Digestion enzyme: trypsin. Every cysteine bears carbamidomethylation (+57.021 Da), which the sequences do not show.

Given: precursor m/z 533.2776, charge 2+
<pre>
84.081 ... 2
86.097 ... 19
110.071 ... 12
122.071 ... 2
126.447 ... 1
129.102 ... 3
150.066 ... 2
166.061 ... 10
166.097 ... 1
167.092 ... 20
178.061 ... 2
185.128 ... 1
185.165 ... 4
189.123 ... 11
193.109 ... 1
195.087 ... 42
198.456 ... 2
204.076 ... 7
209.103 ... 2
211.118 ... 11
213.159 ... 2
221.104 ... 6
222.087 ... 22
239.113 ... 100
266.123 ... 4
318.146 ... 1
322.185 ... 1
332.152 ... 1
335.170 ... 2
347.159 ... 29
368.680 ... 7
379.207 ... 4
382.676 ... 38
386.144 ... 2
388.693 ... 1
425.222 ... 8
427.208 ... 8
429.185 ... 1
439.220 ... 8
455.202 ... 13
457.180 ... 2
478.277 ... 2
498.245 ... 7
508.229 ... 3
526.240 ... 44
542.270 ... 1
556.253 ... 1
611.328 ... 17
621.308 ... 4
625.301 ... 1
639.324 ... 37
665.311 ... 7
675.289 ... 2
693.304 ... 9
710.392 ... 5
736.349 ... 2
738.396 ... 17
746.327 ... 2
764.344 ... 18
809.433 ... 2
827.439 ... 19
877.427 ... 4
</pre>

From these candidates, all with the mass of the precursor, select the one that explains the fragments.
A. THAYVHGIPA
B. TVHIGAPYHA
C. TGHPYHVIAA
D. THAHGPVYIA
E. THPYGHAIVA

E
b and y ions matched: 2 for A, 0 for B, 3 for C, 2 for D and 10 for E.

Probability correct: 95%
Assignments:
189.123  y2
827.439  y8
239.113  b2
556.253  b5
693.304  b6
347.159  b6 2+
764.344  b7
382.676  b7 2+
877.427  b8
439.220  b8 2+
221.104  b2-H2O
675.289  b6-H2O
746.327  b7-H2O
211.118  a2
665.311  a6
736.349  a7
167.092  int GH-CO
185.128  int AI
185.165  int IV-CO
195.087  int GH
209.103  int HA
213.159  int IV
266.123  int GHA
318.146  int PYG
322.185  int HAI
379.207  int GHAI
429.185  int YGHA
455.202  int HPYG
526.240  int PYGHA
639.324  int PYGHAI
86.097  imm(L/I)
110.071  imm(H)